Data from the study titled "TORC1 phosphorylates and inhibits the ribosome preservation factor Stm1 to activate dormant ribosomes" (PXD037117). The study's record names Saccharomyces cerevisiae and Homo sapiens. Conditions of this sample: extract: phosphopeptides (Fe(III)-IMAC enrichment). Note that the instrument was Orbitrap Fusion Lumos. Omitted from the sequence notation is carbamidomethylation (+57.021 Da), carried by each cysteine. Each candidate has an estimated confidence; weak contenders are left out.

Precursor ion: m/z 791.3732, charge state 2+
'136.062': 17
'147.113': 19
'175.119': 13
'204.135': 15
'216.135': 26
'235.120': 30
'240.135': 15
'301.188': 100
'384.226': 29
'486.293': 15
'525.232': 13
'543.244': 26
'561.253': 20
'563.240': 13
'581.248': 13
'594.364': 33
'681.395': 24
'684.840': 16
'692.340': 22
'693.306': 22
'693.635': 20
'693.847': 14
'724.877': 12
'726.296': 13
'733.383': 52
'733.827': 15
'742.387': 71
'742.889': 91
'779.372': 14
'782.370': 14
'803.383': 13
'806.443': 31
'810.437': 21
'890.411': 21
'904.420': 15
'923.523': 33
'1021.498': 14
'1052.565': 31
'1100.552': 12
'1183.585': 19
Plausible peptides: {"ESSKELESPLT(+79.97)PGK": "very high"}
Formula: C64H109N16O28P
Calculated monoisotopic mass: 1580.7335 Da
Precursor mass error: -1.0 ppm
Intensity explained: 66%
Bond coverage: 7 of 13
Measured neutral mass: 1580.732 Da
Residues whose order the peaks leave open: E1-E5, L6-E7, P9-L10
Identified fragments: y1+ = 147.113, y2+ = 204.135, internal SK = 216.135, y3+ = 301.188, y4-H3PO4+ = 384.226, b5-H2O+ = 543.244, b5+ = 561.253, y6-H3PO4+ = 594.364, y7-H3PO4+ = 681.395, y6+ = 692.340, precursor-H3PO4++ = 742.387, precursor-H3PO4++ iso1 = 742.889, y7+ = 779.372, precursor-H2O++ = 782.370, b7+ = 803.383, y8-H3PO4+ = 810.437, b8+ = 890.411, y9-H3PO4+ = 923.523, y9+ = 1021.498, y10-H3PO4+ = 1052.565, b10+ = 1100.552, b11-H3PO4+ = 1183.585